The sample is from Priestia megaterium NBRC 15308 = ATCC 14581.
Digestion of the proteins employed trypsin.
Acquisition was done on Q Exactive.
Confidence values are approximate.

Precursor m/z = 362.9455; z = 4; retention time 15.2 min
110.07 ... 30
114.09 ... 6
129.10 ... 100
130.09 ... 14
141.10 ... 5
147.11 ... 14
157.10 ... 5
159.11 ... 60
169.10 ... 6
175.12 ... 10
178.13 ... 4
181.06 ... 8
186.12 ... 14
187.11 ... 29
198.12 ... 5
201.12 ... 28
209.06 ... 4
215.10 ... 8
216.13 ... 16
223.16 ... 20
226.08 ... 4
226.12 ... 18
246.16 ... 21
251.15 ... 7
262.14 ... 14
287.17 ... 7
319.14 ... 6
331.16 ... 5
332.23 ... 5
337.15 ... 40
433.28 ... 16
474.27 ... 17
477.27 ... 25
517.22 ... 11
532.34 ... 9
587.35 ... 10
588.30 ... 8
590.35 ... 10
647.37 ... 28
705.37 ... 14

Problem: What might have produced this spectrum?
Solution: SKEGDVSVDVTGKK
Confidence: near certain, 99%

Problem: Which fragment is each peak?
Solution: 147.11 [y1] | 332.23 [y3] | 433.28 [y4] | 532.34 [y5] | 647.37 [y6] | 216.13 [b2] | 517.22 [b5] | 129.10 [y1-H2O] | 130.09 [y1-NH3] | 198.12 [b2-H2O]